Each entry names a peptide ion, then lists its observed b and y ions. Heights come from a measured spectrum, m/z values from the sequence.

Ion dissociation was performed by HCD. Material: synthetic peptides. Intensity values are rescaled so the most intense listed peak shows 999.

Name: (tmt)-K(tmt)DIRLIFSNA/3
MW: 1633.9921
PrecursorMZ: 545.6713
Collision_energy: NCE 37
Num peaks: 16
204.098 140 y2
291.130 40 y3
294.218 70 b1++
351.731 999 b2++
408.273 90 b3++
438.198 20 y4
486.324 190 b4++
542.866 120 b5++
587.428 20 b1
599.408 190 b6++
672.942 170 b7++
702.455 460 b2
716.458 180 b8++
773.479 130 b9++
933.552 180 y8
1048.579 20 y9

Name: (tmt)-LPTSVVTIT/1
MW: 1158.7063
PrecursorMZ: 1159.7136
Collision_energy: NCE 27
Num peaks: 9
343.254 360 b1
440.307 20 b2
541.355 80 b3
628.387 180 b4
727.455 599 b5
817.467 260 y8
826.524 839 b6
927.571 769 b7
1040.655 999 b8

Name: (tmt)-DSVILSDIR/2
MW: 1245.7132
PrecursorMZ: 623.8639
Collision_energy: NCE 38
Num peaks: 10
175.119 140 y1
288.203 999 y2
345.197 60 b1
432.229 50 b2
531.298 90 b3
644.382 80 b4
757.466 30 b5
844.498 10 b6
902.531 20 y8
959.525 120 b7

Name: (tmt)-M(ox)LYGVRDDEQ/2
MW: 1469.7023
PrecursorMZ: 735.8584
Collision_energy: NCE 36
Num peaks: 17
147.076 999 y1
276.119 91 y2
377.206 563 b1
391.146 54 y3
483.276 109 b6++
490.290 272 b2
540.789 145 b7++
598.303 581 b8++
653.353 309 b3
662.274 182 y5
662.824 236 b9++
710.374 327 b4
761.342 109 y6
809.443 200 b5
818.364 599 y7
981.427 599 y8
1094.511 654 y9

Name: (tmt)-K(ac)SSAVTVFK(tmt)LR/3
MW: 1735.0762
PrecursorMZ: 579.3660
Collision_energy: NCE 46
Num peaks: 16
175.119 689 y1
200.642 60 b1++
288.203 110 y2
400.276 519 b1
423.250 60 b6++
487.308 220 b2
574.340 689 b3
645.377 999 b4
744.445 320 b5
792.529 140 y4
845.493 230 b6
891.598 150 y5
992.645 230 y6
1162.751 90 y8
1249.783 100 y9
1336.815 220 y10

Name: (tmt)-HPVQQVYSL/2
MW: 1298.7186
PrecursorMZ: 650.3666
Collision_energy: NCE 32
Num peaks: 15
132.102 10 y1
219.134 90 y2
346.208 150 b4++
367.229 130 b1
382.197 30 y3
410.237 999 b5++
459.772 400 b6++
464.282 10 b2
541.303 30 b7++
563.350 140 b3
584.819 10 b8++
691.409 130 b4
819.467 120 b5
918.536 120 b6
1081.599 20 b7

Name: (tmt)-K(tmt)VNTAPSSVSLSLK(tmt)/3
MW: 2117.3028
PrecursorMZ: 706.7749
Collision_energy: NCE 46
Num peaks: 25
294.218 250 b1++
343.752 220 b2++
376.276 889 y1
400.773 999 b3++
451.297 799 b4++
486.816 639 b5++
489.360 370 y2
535.342 70 b6++
576.392 669 y3
578.858 200 b7++
587.428 490 b1
622.374 80 b8++
671.908 20 b9++
686.497 130 b2
689.476 180 y4
776.508 330 y5
800.539 400 b3
875.576 60 y6
901.587 240 b4
962.608 30 y7
972.624 190 b5
1049.640 30 y8
1146.693 40 y9
1156.709 20 b7
1243.741 30 b8

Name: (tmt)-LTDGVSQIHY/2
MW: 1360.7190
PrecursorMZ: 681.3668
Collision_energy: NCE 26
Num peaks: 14
182.081 20 y1
319.140 500 y2
343.254 20 b1
432.224 70 y3
559.329 160 b3
590.830 999 b9++
616.350 50 b4
647.315 40 y5
715.419 160 b5
802.451 60 b6
803.405 120 y7
930.509 490 b7
1019.479 30 y9
1043.593 939 b8

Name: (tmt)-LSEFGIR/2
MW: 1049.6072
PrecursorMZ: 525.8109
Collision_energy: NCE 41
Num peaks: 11
175.119 889 y1
288.203 30 y2
343.254 270 b1
345.224 70 y3
430.286 210 b2
492.293 519 y4
559.329 819 b3
621.336 60 y5
706.397 340 b4
708.367 330 y6
763.419 999 b5

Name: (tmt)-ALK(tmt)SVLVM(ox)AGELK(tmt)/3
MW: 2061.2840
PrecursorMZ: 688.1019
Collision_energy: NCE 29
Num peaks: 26
301.207 50 b1
376.276 330 y1
386.278 60 b3++
414.291 30 b2
429.794 80 b4++
447.252 90 y6++
479.328 509 b5++
489.360 290 y2
496.786 60 y7++
535.871 709 b6++
585.405 999 b7++
618.402 130 y3
658.922 749 b8++
675.424 589 y4
694.441 689 b9++
722.952 170 b10++
746.461 380 y5
787.473 310 b11++
825.007 30 y11++
844.015 130 b12++
881.549 50 y12++
893.496 180 y6
957.650 30 b5
992.565 80 y7
1070.734 40 b6
1105.649 60 y8